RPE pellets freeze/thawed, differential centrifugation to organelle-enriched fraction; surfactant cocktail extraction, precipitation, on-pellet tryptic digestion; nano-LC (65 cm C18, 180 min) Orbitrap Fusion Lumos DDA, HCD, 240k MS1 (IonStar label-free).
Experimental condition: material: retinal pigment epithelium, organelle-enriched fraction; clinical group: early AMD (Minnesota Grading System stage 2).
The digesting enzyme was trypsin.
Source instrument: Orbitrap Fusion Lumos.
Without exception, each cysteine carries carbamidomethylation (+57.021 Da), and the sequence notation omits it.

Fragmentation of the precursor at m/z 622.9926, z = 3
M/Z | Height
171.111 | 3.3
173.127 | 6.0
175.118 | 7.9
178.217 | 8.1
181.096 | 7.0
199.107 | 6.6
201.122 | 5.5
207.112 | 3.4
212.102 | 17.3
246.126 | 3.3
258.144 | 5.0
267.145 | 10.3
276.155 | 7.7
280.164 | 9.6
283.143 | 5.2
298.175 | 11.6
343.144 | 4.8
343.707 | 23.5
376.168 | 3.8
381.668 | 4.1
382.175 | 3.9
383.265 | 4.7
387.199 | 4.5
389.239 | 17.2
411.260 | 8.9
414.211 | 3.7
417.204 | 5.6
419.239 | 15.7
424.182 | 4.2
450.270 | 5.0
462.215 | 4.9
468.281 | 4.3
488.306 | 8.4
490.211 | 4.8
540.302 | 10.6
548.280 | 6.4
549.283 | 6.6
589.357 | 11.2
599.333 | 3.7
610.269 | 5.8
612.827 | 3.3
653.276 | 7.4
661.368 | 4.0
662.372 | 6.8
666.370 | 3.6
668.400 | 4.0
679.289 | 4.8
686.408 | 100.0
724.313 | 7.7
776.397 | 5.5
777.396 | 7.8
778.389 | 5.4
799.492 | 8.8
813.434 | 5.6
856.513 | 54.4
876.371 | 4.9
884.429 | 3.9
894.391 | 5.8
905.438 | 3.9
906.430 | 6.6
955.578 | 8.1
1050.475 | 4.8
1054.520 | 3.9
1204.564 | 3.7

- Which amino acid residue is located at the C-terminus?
  It is lysine (K).

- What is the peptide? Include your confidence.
  GGPMFYASTVGLPTVLEK
Estimated probability: 99%
Alternatives: none

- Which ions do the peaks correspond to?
  internal GL 171.111
internal TV-CO 173.127
internal PT-H2O 181.096
internal PT 199.107
internal TV 201.122
b3 212.102
y2-H2O 258.144
y2 276.155
internal PTV-H2O 280.164
internal PTV 298.175
b4 343.144
y6^2 343.707
internal PMF 376.168
internal FYA 382.175
y3 389.239
internal LPTV 411.260
a5 462.215
y4 488.306
b5 490.211
internal PTVLE 540.302
y5 589.357
y12-NH3^2 599.333
internal PMFYA 610.269
b6 653.276
y6-H2O 668.400
y6 686.408
b7 724.313
y7 799.492
y8 856.513
y9 955.578
b11-H2O 1050.475
Further peaks fit a co-eluting peptide: KIPNPDFFEDLEPFR, charge 3, m/z 621.98; its peaks: y1 175.118, y3 419.239, y4 548.280, y5 661.368, y6 776.397, y7 905.438